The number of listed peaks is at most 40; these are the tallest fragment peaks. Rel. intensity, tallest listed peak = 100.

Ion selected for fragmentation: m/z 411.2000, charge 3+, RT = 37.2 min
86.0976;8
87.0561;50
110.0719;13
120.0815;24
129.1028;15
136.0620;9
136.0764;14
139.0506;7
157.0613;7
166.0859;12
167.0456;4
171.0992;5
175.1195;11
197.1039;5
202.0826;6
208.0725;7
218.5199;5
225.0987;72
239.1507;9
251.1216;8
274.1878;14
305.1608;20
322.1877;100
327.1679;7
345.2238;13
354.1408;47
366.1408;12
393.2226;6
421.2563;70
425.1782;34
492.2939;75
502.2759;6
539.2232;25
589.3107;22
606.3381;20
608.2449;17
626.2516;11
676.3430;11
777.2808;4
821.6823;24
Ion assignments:
- imm(N), 87.0561
- imm(H), 110.0719
- imm(F), 120.0815
- y1, 166.0859
- a2, 197.1039
- internal-NS, 202.0826
- b2, 225.0987
- y2-NH3, 305.1608
- y2, 322.1877
- b3, 354.1408
- y3, 421.2563
- b4, 425.1782
- y4, 492.2939
- b5, 539.2232
- y5-NH3, 589.3107
- y5, 606.3381
- b6-H2O, 608.2449
- b6, 626.2516
- y6-NH3, 676.3430
Possible sequences:
  SHEANSNAVRF 99%
Mods: none; Chemical formula: C51H78N18O18; Theoretical neutral mass: 1230.5741 Da; Bonds covered: 9 of 10; From protein: Condensin complex subunit 3 (NCAPG, Q9BPX3); Residues: 106-116; Precursor neutral mass: 1230.578 Da; Residues whose order the peaks leave open: S1-H2

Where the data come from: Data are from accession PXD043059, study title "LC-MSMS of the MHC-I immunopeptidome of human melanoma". The sample material stems from Homo sapiens. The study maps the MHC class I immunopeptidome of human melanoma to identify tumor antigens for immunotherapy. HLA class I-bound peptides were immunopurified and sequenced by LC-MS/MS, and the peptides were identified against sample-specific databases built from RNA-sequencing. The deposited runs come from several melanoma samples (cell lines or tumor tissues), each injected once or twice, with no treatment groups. The peptides were analyzed without enzymatic digestion. Acquired on orbitrap.